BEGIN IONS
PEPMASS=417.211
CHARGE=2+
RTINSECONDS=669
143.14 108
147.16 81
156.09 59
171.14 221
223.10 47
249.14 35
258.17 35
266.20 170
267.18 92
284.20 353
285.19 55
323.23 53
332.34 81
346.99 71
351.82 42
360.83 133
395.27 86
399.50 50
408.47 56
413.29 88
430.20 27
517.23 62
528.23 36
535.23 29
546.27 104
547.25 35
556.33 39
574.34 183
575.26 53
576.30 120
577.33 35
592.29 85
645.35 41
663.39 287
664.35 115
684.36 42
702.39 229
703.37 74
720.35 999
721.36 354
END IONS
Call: LGSYEHK (99%)
Modified residues: none | Formula: C37H56N10O12 | Theoretical neutral mass: 832.4079 Da | Share of listed intensity explained: 73% | Measured neutral mass: 832.407 Da | Residues whose order the peaks leave open: none
Peaks accounted for: 147.16 y1, 284.20 y2, 413.29 y3, 576.30 y4, 663.39 y5, 332.34 y5^2, 720.35 y6, 360.83 y6^2, 171.14 b2, 258.17 b3, 266.20 y2-H2O, 395.27 y3-H2O, 645.35 y5-H2O, 702.39 y6-H2O, 143.14 a2, 577.33 y4 13C, 664.35 y5 13C, 721.36 y6 13C

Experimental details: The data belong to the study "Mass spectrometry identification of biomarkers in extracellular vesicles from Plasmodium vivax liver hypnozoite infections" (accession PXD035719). Sample conditions: material: plasma extracellular vesicles. Proteolysis was carried out with trypsin. Instrument: Orbitrap Fusion Lumos (fragmentation by HCD). Fragment m/z values are accurate only to about 0.5.